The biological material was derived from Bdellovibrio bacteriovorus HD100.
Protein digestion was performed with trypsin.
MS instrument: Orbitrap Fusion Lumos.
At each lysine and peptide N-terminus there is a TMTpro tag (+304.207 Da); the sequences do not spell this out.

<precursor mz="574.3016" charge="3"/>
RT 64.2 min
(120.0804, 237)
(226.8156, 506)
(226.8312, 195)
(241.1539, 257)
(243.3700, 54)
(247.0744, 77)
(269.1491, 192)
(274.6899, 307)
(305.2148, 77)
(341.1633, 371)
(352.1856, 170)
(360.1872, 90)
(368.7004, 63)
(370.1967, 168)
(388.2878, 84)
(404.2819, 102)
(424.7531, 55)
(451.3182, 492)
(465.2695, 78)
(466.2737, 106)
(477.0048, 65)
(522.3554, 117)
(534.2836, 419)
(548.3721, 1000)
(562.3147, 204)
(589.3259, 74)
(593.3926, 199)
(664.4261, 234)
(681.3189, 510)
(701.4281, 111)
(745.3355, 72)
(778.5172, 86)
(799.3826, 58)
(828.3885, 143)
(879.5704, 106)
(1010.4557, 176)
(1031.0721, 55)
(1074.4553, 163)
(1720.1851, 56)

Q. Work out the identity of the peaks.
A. Imm-F at 120.0804, int(MD) at 247.0744, y2++ at 274.6899, intact tag at 305.2148, y1+ at 451.3182, b2+ at 534.2836, y2+ at 548.3721, b3+ at 681.3189, b4+ at 828.3885, b6-CH4SO+ at 1010.4557, b6+ at 1074.4553

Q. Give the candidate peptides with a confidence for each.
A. DNM[Oxidation]FMDVPK (confidence 0.99)

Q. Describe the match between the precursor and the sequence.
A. The calculated m/z comes out at 574.3013, for an error of +0.5 ppm.

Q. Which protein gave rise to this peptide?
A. Peptidyl-prolyl cis-trans isomerase (AZI87_08555, A0A162GYM0), residues 69 to 77; it is shared, with other genes numbering 1.

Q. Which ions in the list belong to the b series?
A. b2, b3, b4 and b6.

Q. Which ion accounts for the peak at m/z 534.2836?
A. You are looking at b2+ at m/z 534.2836, which corresponds to the first 2 residues (DN), charge 1+.